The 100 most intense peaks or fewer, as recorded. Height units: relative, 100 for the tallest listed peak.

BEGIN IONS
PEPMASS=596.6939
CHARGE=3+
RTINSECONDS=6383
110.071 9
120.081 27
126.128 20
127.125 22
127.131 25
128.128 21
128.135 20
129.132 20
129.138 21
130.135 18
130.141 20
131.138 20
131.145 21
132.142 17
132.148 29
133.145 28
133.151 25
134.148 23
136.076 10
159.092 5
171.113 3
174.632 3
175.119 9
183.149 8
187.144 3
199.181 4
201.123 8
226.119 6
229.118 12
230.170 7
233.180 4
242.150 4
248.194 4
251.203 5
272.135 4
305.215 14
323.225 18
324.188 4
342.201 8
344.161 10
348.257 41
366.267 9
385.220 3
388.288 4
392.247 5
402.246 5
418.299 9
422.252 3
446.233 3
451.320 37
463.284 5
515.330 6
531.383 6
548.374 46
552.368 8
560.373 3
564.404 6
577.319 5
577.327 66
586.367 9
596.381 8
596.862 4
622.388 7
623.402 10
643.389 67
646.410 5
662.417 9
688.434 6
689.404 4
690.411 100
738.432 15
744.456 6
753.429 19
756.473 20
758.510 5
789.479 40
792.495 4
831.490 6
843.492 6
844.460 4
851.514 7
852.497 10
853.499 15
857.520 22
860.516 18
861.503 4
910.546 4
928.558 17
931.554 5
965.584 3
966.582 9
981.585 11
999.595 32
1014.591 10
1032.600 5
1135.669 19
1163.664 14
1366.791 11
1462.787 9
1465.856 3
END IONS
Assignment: (+304.21)-SANLVAATLGAILNR
Confidence: near certain, 99%
Modified residues: a TMTpro tag on the N-terminus | Calculated monoisotopic mass: 1787.0590 Da | Intensity explained: 61% | Backbone bonds with an ion: 13 of 14 | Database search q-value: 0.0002 | Protein: Hexokinase-1 (Hk1, P05708) | Residues: 382-396 | Measured neutral mass: 1787.060 Da | Order not shown by the fragments: L13-N14
Assigned peaks: 126.128 reporter; 127.125 reporter; 127.131 reporter; 128.128 reporter; 128.135 reporter; 129.132 reporter; 129.138 reporter; 130.135 reporter; 130.141 reporter; 131.138 reporter; 131.145 reporter; 132.142 reporter; 132.148 reporter; 133.145 reporter; 133.151 reporter; 134.148 reporter; 171.113 internal VA; 175.119 y1; 242.150 internal VAA; 272.135 y2-NH3; 305.215 whole tag; 385.220 y3-NH3; 392.247 b1; 402.246 y3; 463.284 b2; 515.330 y4; 577.327 b3; 586.367 y5; 643.389 y6; 662.417 a4; 690.411 b4; 756.473 y7; 789.479 b5; 843.492 b6-NH3; 857.520 y8; 860.516 b6; 910.546 y9-H2O; 928.558 y9; 931.554 b7; 981.585 y10-H2O; 999.595 y10; 1014.591 b8-H2O; 1032.600 b8

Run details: The origin of the sample is Rattus norvegicus. Sample details: material: hippocampus; time: young adult (8 weeks old at start); tmt mix: ethanol gavage and water gavage rats; fraction: 9. Protein digestion was performed with trypsin. Measurements were performed with Q Exactive HF as the instrument.